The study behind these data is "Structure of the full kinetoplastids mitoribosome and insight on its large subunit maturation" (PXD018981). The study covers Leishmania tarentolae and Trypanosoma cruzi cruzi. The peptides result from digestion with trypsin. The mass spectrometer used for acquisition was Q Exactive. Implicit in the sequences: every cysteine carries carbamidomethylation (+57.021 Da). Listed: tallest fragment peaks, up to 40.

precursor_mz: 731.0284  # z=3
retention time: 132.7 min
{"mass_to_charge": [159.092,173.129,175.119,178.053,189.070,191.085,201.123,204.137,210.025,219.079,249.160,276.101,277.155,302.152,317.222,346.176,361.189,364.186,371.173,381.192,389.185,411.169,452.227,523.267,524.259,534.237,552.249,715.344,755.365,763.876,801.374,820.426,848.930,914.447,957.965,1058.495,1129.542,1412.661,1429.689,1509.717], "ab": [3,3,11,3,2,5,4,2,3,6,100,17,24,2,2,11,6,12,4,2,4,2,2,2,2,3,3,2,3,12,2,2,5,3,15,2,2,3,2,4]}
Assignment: YISMGLPPWAAWCNRVNR, probable, 90%
Modified residues: only the fixed ones
Mass error: +0.8 ppm
From protein: 39S ribosomal protein L28, mitochondrial (LtaPh_3027400, A0A640KN30)
Peaks accounted for: 159.092 = imm. W, 173.129 = internal-IS-28, 175.119 = y1, 189.070 = internal-MG, 191.085 = internal-SM-28, 201.123 = internal-IS, 219.079 = internal-SM, 249.160 = a2, 276.101 = internal-SMG, 277.155 = b2, 302.152 = internal-MGL, 346.176 = b3-18, 364.186 = b3, 381.192 = internal-PPW, 389.185 = internal-ISMG, 452.227 = internal-PPWA, 523.267 = internal-PPWAA, 534.237 = b5-18, 552.249 = b5, 715.344 = y11^2, 755.365 = y12-17^2, 763.876 = y12^2, 801.374 = y6-17, 848.930 = y14^2, 914.447 = y15^2, 957.965 = y16^2, 1058.495 = y8-17, 1129.542 = y9-17, 1412.661 = y11-17, 1429.689 = y11, 1509.717 = y12-17